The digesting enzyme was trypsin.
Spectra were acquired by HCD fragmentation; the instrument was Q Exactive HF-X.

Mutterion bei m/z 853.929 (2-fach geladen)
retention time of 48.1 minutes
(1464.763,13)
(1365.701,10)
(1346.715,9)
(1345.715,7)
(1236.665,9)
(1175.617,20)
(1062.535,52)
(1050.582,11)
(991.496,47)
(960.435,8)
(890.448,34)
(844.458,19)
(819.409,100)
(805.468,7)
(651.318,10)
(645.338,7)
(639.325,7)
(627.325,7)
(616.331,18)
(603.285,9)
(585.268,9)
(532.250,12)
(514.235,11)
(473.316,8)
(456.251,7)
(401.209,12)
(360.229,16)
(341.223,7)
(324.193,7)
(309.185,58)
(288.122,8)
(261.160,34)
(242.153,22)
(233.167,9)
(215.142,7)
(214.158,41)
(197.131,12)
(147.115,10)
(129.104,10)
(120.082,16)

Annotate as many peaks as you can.
mz,ion
819.409,y7
1062.535,y10
991.496,y9
890.448,y8
1175.617,y11
401.209,b4
532.250,b5
197.131,b2-H2O
514.235,b5-H2O
651.318,y5
288.122,int. TAD
215.142,b2
627.325,b6-H2O
645.338,b6

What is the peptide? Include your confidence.
LTADMLATAPAPESYR
Est. probability: 0.90

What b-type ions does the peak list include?
b2, b4, b5 and b6.